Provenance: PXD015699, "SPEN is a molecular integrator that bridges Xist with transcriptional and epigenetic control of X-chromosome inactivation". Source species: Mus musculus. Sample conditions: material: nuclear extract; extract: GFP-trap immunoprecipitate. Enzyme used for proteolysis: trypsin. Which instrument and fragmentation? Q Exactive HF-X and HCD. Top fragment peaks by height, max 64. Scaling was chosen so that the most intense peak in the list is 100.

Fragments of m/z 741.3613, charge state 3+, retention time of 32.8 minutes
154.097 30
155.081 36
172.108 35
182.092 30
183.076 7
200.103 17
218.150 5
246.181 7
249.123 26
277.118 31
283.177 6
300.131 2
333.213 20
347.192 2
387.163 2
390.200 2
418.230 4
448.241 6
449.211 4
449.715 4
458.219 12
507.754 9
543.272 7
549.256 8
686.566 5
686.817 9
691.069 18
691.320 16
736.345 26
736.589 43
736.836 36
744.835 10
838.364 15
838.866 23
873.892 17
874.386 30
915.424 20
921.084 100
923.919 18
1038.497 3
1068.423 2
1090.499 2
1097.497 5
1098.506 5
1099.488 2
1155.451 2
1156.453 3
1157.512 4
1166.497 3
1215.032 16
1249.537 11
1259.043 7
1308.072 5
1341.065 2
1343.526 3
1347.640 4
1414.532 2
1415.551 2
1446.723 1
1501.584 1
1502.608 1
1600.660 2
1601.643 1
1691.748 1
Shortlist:
- FELSGNQVKEQQSNSQAEAK | 90%
PTMs: none; Chemical formula: C92H148N28O36; Theoretical neutral mass: 2221.0611 Da; Error: +0.4 ppm; Share of listed intensity explained: 10%; Bond coverage: 9 of 19; Protein match: MAX gene-associated protein (Mga, A2AWL7); Position in protein: 2085-2104; Order taken from the database: F1-E2, S4-Q7, K9-E10, Q11-Q16
Peaks accounted for: 218.15 -> y2 | 249.12 -> a2 | 277.12 -> b2 | 347.19 -> y3 | 390.20 -> b3 | 418.23 -> y4 | 1038.50 -> b19++ | 1090.50 -> y10 | 1347.64 -> y12 | 1446.72 -> y13